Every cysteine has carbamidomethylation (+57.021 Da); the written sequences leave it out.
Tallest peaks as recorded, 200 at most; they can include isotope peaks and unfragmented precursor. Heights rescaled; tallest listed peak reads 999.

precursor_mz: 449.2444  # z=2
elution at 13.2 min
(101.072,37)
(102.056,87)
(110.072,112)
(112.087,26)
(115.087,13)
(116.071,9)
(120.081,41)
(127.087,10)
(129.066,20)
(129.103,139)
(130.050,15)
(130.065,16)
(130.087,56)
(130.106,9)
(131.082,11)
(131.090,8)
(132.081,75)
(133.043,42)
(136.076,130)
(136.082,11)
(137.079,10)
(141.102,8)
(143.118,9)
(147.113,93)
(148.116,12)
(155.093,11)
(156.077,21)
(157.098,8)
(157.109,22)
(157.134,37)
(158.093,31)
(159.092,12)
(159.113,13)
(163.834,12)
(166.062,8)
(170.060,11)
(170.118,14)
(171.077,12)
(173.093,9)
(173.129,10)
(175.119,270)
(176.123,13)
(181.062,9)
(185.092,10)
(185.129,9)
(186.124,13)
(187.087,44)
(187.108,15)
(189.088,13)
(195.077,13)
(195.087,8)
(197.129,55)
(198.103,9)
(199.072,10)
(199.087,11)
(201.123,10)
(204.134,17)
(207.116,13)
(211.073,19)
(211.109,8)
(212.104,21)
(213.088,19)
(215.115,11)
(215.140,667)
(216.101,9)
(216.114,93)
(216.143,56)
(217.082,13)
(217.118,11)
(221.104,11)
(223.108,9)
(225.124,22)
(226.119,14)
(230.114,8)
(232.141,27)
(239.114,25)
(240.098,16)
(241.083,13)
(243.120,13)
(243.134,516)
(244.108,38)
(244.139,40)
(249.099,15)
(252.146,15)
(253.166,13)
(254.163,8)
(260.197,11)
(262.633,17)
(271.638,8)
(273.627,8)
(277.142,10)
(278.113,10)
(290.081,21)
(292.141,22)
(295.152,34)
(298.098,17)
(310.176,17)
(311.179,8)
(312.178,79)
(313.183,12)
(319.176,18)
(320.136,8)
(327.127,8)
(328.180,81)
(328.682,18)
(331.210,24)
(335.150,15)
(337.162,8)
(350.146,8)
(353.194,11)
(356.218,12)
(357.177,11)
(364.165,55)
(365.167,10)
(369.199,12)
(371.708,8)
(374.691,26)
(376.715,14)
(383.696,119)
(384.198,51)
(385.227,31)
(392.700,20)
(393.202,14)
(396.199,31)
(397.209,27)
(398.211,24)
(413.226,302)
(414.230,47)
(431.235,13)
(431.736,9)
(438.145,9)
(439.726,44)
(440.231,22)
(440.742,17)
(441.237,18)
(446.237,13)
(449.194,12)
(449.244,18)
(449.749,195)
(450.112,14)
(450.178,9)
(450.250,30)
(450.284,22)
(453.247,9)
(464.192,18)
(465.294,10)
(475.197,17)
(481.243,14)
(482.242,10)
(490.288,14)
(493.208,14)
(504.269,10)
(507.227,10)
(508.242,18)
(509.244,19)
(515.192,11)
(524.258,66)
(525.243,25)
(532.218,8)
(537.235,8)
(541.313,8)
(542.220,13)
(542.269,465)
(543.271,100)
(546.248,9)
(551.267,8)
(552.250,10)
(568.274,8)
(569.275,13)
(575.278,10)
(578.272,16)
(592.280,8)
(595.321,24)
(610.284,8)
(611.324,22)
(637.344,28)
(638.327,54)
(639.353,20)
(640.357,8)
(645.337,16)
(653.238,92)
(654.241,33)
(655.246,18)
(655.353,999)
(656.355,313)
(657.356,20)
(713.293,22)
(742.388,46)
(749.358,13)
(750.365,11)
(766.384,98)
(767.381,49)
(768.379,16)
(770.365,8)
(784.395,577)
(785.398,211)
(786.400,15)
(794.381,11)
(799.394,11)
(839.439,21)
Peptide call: IEIETHR (0.99)
PTMs: none | Molecular formula: C38H64N12O13 | Theoretical neutral mass: 896.4716 Da | Matched intensity: 65% | Bonds covered: 6 of 6 | Observed mass: 896.474 Da
Peak labels: 175.12 = y1; 312.18 = y2; 413.23 = y3; 542.27 = y4; 271.64 = y4(2+); 655.35 = y5; 328.18 = y5(2+); 784.40 = y6; 392.70 = y6(2+); 243.13 = b2; 356.22 = b3; 157.11 = y1-H2O; 158.09 = y1-NH3; 295.15 = y2-NH3; 396.20 = y3-NH3; 524.26 = y4-H2O; 525.24 = y4-NH3; 262.63 = y4-H2O(2+); 637.34 = y5-H2O; 638.33 = y5-NH3; 319.18 = y5-H2O(2+); 766.38 = y6-H2O; 383.70 = y6-H2O(2+); 225.12 = b2-H2O; 215.14 = a2; 449.24 = p(2+); 221.10 = int TH-H2O; 239.11 = int TH; 481.24 = int IETH; 102.06 = immonium E; 110.07 = immonium H; 112.09 = immonium R-NH3; 176.12 = y1 13C; 216.14 = a2 13C; 244.14 = b2 13C; 313.18 = y2 13C; 328.68 = y5(2+) 13C; 384.20 = y6-H2O(2+) 13C; 393.20 = y6(2+) 13C; 414.23 = y3 13C; 543.27 = y4 13C; 656.36 = y5 13C; 657.36 = y5 13C2; 767.38 = y6-H2O 13C; 768.38 = y6-H2O 13C2; 785.40 = y6 13C; 786.40 = y6 13C2

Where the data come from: The sample comes from Actinia fragacea. The sample: extract: SDT buffer protein extract, trypsin digest. The protease here was trypsin. For these measurements the instrument was Q Exactive HF and fragmentation was done by HCD.